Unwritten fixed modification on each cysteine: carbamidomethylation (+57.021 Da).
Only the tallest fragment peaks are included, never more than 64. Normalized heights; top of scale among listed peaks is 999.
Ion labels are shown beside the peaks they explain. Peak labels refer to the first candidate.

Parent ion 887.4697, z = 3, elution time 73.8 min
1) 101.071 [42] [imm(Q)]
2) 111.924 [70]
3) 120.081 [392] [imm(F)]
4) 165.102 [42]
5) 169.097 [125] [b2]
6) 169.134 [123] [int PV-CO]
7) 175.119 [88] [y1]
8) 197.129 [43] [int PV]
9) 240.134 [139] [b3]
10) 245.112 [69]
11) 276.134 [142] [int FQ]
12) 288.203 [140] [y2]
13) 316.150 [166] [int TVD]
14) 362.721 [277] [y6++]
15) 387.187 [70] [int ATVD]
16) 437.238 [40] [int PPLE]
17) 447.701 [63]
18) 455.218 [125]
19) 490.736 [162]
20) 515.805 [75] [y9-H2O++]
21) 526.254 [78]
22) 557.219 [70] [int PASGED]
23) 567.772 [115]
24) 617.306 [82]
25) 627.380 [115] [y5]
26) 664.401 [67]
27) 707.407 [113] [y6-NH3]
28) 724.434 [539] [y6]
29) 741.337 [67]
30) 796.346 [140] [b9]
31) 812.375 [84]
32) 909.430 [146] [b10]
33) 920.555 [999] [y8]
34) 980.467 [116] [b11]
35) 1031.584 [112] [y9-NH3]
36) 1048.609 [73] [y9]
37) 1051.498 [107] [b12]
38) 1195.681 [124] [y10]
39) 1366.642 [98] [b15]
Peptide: PAAPASGEDLAATVDVFQPVPPLELR
Posterior probability: 0.99
Could also be: none
Calculated mass: 2659.3857 Da; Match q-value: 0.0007; Neutral mass: 2659.387 Da

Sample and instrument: Derived from Synechococcus elongatus PCC 7942 = FACHB-805. Experimental condition: strain: PCC 7942; material: isolated thylakoid membranes; genotype: wild type; medium: BG11; treatment: growth light (40 µmol photons m-2 s-1); time: 14 days. The proteins were cleaved with trypsin. Which instrument? Q Exactive.